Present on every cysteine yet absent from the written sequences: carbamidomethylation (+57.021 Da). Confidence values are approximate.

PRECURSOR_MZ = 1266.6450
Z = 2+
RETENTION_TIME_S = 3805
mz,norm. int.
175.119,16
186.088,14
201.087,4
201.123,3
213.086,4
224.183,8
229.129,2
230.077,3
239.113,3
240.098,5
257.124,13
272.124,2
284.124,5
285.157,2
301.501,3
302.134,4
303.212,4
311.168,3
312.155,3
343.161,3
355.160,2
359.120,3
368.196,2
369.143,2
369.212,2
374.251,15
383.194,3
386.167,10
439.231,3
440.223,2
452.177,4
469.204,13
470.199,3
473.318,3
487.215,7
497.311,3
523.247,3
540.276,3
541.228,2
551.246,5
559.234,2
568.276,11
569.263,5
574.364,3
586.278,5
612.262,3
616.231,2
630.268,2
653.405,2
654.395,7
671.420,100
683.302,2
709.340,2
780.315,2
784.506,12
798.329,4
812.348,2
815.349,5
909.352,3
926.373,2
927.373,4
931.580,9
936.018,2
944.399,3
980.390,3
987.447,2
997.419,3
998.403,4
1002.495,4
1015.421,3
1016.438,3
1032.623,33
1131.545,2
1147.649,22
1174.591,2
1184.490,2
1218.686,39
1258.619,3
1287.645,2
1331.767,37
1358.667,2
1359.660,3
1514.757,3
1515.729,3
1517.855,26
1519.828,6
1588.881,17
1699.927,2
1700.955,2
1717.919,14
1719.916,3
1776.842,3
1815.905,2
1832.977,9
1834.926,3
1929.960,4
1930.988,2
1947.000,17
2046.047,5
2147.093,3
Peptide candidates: {"NAAETVNDEAWLADTFIPTVAKR": "almost certain"}
PTMs: none
Mass error: +3.9 ppm
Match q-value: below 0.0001
Observed mass: 2531.275 Da
Order not fixed by the main ion series: N1-A2
Fragment assignments:
y6: 671.420
y11: 1218.686
y12: 1331.767
y9: 1032.623
y13: 1517.855
y10: 1147.649
y17: 1947.000
y14: 1588.881
y1: 175.119
y3: 374.251
b2: 186.088
y15: 1717.919
b3: 257.124
b5-H2O: 469.204
y7: 784.506
b6-H2O: 568.276
b4: 386.167
y8: 931.580
y16: 1832.977
b5: 487.215
y6-NH3: 654.395
y18: 2046.047
int. AET-H2O: 284.124
b6: 586.278
b3-NH3: 240.098
b6-NH3: 569.263
b8: 815.349
b10-NH3: 998.403
int. AET: 302.134
y2: 303.212
int. AE: 201.087
b9-NH3: 927.373
b8-NH3: 798.329
y17-NH3: 1929.960
y19: 2147.093
y4: 473.318
b10: 1015.421
int. NDE: 359.120
b3-H2O: 239.113
int. TV: 201.123
b10-H2O: 997.419
b9: 944.399
int. PTVAK: 497.311
y5: 574.364
int. ND: 230.077
int. AAE: 272.124
b11-NH3: 1184.490
y16-NH3: 1815.905
b7-NH3: 683.302
a3: 229.129
y6-H2O: 653.405
b9-H2O: 926.373
y15-H2O: 1699.927
b4-NH3: 369.143
int. PTVA: 369.212

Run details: This one is from Streptomyces peucetius subsp. caesius. Digestion: trypsin. Fragmentation: HCD; instrument: Q Exactive HF.